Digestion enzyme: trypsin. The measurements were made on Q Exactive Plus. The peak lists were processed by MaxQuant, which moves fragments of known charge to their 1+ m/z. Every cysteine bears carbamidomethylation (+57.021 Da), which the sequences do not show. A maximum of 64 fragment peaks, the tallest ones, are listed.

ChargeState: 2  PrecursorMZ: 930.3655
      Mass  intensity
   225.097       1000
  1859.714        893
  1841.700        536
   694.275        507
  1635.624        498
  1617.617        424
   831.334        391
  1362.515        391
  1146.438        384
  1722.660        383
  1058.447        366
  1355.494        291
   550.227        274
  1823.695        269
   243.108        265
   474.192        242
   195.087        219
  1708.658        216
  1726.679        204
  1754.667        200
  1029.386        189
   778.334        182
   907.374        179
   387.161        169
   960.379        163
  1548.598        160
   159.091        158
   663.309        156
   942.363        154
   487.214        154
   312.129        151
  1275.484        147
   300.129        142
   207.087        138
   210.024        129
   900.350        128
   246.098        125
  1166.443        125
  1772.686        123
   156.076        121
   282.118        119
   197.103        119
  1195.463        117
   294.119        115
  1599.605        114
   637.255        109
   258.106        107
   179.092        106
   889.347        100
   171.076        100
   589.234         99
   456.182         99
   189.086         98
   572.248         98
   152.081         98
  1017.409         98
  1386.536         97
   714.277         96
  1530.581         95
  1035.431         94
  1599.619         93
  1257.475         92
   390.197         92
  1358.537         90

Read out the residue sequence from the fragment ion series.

With a charge of 2+, the precursor at m/z 930.3655 amounts to 1858.716 Da as a neutral molecule.

y ions in order from the C-terminus, measured from water plus a proton (19.018):
y2 243.108: +224.090 = a gap that could be H + S
y3 300.129: +57.021 = G
y4 387.161: +87.032 = S
y5 474.192: +87.031 = S
y6 637.255: +163.063 = Y
y7 694.275: +57.020 = G
y8 831.334: +137.059 = H
y9 960.379: +129.045 = E
y11 1146.438: +186.059 = a gap that could be A + D, or E + G
y12 1275.484: +129.046 = E
y13 1362.515: +87.031 = S
y14 1548.598: +186.083 = W
y15 1635.624: +87.026 = S
y16 1722.660: +87.036 = S
From the last y ion to the intact peptide (MH+): 137.06 = H

b ions in order from the N-terminus, measured from a proton (1.007):
b2 225.097: +224.090 = a gap that could be H + S
b3 312.129: +87.032 = S
b? 714.277: +402.148 = an unresolved gap
b? 900.350: +186.073 = a gap that could be W, or A + D, or E + G
b? 1029.386: +129.036 = E
b? 1166.443: +137.057 = H
b? 1386.536: +220.093 = a gap that could be G + Y
b? 1617.617: +231.081 = a gap that could be A + C(+57.02)
b? 1754.667: +137.050 = H
Gap between the last b ion and the whole peptide (MH+, less water): 87.05 = S

These singly charged ions give only part of the sequence: HSSWSE[186.073 Da]EHGYSSGHS.

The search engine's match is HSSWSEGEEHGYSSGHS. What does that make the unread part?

186.073: GE, 186.064 by calculation
The whole peptide comes to 1858.714 Da, against 1858.716 measured.

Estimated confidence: confident
Fragment annotation:
- 243.108: y(2)
- 300.129: y(3)
- 387.161: y(4)
- 474.192: y(5)
- 637.255: y(6)
- 694.275: y(7)
- 831.334: y(8)
- 960.379: y(9)
- 1146.438: y(11)
- 1275.484: y(12)
- 1362.515: y(13)
- 1548.598: y(14)
- 1635.624: y(15)
- 1722.660: y(16)
- 225.097: b(2)
- 312.129: b(3)
- 714.277: b(6)
- 900.350: b(8)
- 1029.386: b(9)
- 1166.443: b(10)
- 1386.536: b(12)
- 1617.617: b(15)
- 1754.667: b(16)
- 282.118: y(3)-H2O
- 456.182: y(5)-H2O
- 942.363: y(9)-H2O
- 1257.475: y(12)-H2O
- 1530.581: y(14)-H2O
- 207.087: b(2)-H2O
- 294.119: b(3)-H2O
- 1599.605: b(15)-H2O
- 197.103: a(2)
- 1358.537: a(12)
- 1726.679: a(16)
- 1859.714: parent
- 195.087: HG internal
- 159.091: imm W